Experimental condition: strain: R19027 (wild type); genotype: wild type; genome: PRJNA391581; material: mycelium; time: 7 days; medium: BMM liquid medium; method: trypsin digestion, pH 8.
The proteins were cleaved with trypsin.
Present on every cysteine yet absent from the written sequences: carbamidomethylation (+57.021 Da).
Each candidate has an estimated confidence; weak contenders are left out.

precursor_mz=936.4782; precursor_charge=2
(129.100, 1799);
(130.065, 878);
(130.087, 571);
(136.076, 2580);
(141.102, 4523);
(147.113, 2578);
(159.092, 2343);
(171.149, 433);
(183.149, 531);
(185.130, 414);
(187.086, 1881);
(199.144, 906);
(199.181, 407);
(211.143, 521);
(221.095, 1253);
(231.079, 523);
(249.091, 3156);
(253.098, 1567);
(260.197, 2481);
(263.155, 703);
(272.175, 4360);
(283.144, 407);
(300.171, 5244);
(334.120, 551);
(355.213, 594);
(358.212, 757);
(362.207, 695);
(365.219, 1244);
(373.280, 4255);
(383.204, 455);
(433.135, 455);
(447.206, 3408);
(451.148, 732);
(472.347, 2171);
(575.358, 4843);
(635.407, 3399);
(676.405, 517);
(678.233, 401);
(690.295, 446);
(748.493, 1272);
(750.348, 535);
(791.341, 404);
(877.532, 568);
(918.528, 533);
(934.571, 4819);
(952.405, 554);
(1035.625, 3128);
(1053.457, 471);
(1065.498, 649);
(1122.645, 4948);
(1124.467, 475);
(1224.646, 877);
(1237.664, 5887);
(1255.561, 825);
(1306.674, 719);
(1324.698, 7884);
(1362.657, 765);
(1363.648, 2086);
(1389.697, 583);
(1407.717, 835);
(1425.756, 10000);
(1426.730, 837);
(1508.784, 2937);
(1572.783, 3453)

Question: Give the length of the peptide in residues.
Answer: The peptide is 16 residues long.

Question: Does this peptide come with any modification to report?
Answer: Yes, oxidation on M3.

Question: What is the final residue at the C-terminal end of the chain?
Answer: Residue: lysine (K).

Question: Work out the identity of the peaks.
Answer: 147.113 (y1), 260.197 (y2), 373.280 (y3), 472.347 (y4), 635.407 (y5), 748.493 (y6), 877.532 (y7), 934.571 (y8), 1035.625 (y9), 1122.645 (y10), 1237.664 (y11), 1324.698 (y12), 1425.756 (y13), 1572.783 (y14), 300.171 (b2), 447.206 (b3), 1124.467 (b10), 130.087 (y1-NH3), 1306.674 (y12-H2O), 1407.717 (y13-H2O), 1508.784 (y14-CH4SO), 272.175 (a2), 221.095 (M(+15.99)T-CO internal), 231.079 (M(+15.99)T-H2O internal), 249.091 (M(+15.99)T internal), 334.120 (WM(+15.99) internal), 451.148 (M(+15.99)TSD internal), 136.076 (Imm-Y), 159.092 (Imm-W)

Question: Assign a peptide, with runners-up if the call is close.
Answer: {"LWM(+15.99)TSDSTGEIYVLLK": "very strong, 99%"}

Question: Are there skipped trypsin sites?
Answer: The peptide contains none.